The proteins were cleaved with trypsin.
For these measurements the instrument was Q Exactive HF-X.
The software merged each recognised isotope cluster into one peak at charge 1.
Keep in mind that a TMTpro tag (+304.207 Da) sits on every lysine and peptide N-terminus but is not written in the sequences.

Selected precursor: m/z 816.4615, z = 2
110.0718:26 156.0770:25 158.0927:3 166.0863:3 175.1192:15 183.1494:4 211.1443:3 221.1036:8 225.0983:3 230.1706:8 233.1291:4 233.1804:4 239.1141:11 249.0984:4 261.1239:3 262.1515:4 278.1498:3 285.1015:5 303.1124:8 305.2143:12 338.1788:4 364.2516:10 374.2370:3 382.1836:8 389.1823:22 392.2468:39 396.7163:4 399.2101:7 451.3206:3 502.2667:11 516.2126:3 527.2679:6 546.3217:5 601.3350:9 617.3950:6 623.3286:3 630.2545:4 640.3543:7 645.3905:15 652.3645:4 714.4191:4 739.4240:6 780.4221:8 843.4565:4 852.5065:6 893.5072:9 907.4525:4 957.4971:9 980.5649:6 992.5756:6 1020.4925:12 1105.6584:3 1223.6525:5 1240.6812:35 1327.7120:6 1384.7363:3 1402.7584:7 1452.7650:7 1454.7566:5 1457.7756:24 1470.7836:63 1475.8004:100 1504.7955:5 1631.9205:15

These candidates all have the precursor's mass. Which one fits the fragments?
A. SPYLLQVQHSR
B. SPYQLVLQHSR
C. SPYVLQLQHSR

Which one? B, SPYQLVLQHSR. Ion matches (b and y): 9 for A, 15 for B and 11 for C.

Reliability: 99%
Ion assignments:
175.12,y1
262.15,y2
399.21,y3
527.27,y4
640.35,y5
739.42,y6
852.51,y7
980.56,y8
1240.68,y10
392.25,b1
652.36,b3
780.42,b4
893.51,b5
992.58,b6
1105.66,b7
158.09,y1-NH3
382.18,y3-NH3
623.33,y5-NH3
1223.65,y10-NH3
364.25,a1
1631.92,p
389.18,internal-PYQ
502.27,internal-PYQL
601.34,internal-PYQLV
714.42,internal-PYQLVL
110.07,imm(H)
305.21,cleaved tag